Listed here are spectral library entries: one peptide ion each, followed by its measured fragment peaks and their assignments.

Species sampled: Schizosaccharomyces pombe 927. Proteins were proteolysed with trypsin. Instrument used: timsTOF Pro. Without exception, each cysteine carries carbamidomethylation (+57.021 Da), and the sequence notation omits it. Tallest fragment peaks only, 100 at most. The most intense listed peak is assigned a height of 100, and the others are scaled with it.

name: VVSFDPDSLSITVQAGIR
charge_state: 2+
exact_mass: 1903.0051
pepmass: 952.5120
masses: [207.1104,286.1719,299.5678,313.1824,315.1676,316.1528,317.1395,350.1342,370.2492,372.2285,388.2500,395.1927,396.2489,397.1368,405.2505,411.1483,413.2021,415.1458,419.1658,420.0989,432.1416,449.2036,464.2138,465.2873,481.1454,489.2419,494.2055,495.2571,496.2715,500.2390,509.1829,512.7798,517.2216,528.2326,530.2579,531.2659,533.2556,542.2491,544.2335,544.3157,548.2621,548.2720,548.2971,562.2261,578.7565,591.8253,595.3179,599.3236,601.3519,605.3038,613.2825,616.3361,627.9923,634.3301,643.3870,645.3931,650.2458,658.3663,659.3608,665.9087,669.8505,670.3629,675.3056,684.4019,690.2662,718.5350,744.3295,744.4406,762.3271,765.3422,776.3455,787.8770,811.3830,817.4123,844.4664,848.3879,857.5306,858.5153,864.4445,873.4413,888.4492,910.4918,915.4564,925.9423,935.4932,943.4567,944.5442,946.5036,960.4705,964.3470,1006.4800,1054.5527,1057.6492,1141.0149,1356.6917,1356.7556,1433.6691,1705.8730,1804.9500,1904.0128]
heights: [8,27,7,9,6,10,6,98,10,9,11,8,9,11,13,7,10,8,7,7,7,13,6,7,10,7,8,7,7,11,6,9,7,12,16,22,6,8,7,28,13,39,9,6,8,7,10,8,9,13,11,7,12,7,58,12,7,10,13,12,10,8,7,6,6,10,6,78,9,11,7,7,9,9,7,24,21,15,7,8,6,8,6,6,6,6,65,7,11,9,8,7,20,9,12,100,6,41,16,89]
annotation: [null,"b3",null,null,null,"internal-DSL",null,"internal-SFD",null,null,null,null,null,null,null,null,"internal-PDSL","internal-DPDS",null,null,null,"internal-VSFD",null,null,null,null,null,null,null,"internal-PDSLS",null,null,null,null,"b5-H2O",null,null,null,null,"y5",null,"b5",null,null,null,null,null,null,null,null,null,null,null,null,"y6",null,null,null,null,null,null,"y13-NH3^2",null,null,null,null,null,"y7",null,null,null,null,null,null,null,null,"y8",null,null,null,null,null,null,null,null,null,"y9",null,"b9",null,null,null,"y10",null,null,"y13",null,"y16","y17","parent"]
Conf.: almost certain, 99%

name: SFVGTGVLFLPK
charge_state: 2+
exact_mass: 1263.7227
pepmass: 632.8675
masses: [199.1076,207.1160,219.1092,225.1209,244.1653,245.1299,246.1319,259.0706,270.1623,297.2044,329.1825,332.1589,334.1805,338.1894,347.1715,351.2047,357.2475,361.1893,366.2130,373.2020,374.2406,375.1649,375.2288,387.2452,389.3625,392.2535,400.1923,410.2315,414.1830,428.2417,454.2680,470.2372,470.2746,472.2354,490.2813,496.2329,496.3309,499.2819,505.3302,506.8037,511.2941,513.2804,513.3349,514.3462,530.3033,532.8058,533.2991,545.2564,548.3271,554.2652,557.3054,558.2849,558.3097,565.2471,571.3284,571.3433,575.3219,576.3178,588.3530,592.8078,602.8281,609.3016,609.7554,617.4094,617.4363,622.2426,644.3869,649.3344,652.3400,654.3821,657.3228,659.3985,660.4058,662.0028,670.3916,670.4142,674.3807,684.3115,688.4227,689.4109,711.4199,726.4440,744.4238,758.4526,759.4609,761.4232,763.3359,769.0230,773.4932,787.4714,805.4429,874.5411,875.5596,890.4636,915.5610,927.6974,931.5665,959.9082,1030.6350,1041.5090]
heights: [7,54,5,5,25,9,11,8,5,11,6,8,15,5,5,5,17,8,8,6,5,5,5,5,6,7,10,11,5,12,6,6,5,6,7,9,10,5,7,6,7,14,5,6,6,8,6,9,5,9,20,5,24,9,7,7,8,5,9,6,6,10,6,14,9,6,7,9,9,11,6,6,25,6,34,7,16,7,6,19,11,9,6,5,5,6,5,13,10,6,6,13,10,7,7,5,100,6,32,6]
annotation: [null,"a2",null,null,"y2",null,null,null,null,null,null,null,"b3",null,null,null,"y3",null,null,null,null,null,null,"y7^2",null,null,null,null,null,null,null,null,null,null,null,null,null,null,null,"y10-H2O^2",null,null,null,null,null,null,null,null,null,null,null,null,null,null,null,null,null,null,null,null,null,null,null,"y5",null,null,null,null,null,null,null,null,null,null,null,null,null,null,null,null,null,null,null,null,null,"b8",null,null,"y7",null,null,"y8",null,"b9-H2O",null,null,"y9",null,"y10",null]
Conf.: almost certain, 99%